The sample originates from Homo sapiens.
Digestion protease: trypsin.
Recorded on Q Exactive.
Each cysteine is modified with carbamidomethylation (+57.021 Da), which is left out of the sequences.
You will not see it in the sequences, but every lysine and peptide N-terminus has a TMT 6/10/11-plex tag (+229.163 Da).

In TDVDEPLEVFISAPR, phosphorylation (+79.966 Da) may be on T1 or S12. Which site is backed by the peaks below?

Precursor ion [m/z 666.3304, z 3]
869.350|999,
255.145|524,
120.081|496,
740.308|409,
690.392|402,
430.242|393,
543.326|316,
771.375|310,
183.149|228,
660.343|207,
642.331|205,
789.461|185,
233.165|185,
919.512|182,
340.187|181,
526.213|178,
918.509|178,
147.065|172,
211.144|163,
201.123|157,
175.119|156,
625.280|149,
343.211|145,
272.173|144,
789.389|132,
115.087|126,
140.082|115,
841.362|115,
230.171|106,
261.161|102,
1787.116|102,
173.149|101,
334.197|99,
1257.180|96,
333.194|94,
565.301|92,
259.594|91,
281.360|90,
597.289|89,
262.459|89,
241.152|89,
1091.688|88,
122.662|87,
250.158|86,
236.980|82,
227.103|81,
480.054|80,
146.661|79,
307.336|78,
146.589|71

The site is T1: T[Phospho]DVDEPLEVFISAPR. Take y6 at 690.392, b4 at 740.308 and b5 at 869.350: this evidence fits T1 and not S12.

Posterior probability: 99%
Ions assigned: y1 175.119, y2 272.173, y3 343.211, y4 430.242, y5 543.326, y6 690.392, y7 789.461, y8 918.509, b2 526.213, b3 625.280, b4 740.308, b5 869.350, y2-NH3 255.145, b4-H3PO4 642.331, b5-H3PO4 771.375, a3 597.289, internal PL-CO 183.149, internal IS 201.123, internal PL 211.144, internal EP 227.103, internal FI-CO 233.165, internal FI 261.161, internal EPL 340.187, Imm-F 120.081, whole tag 230.171, y8 iso1 919.512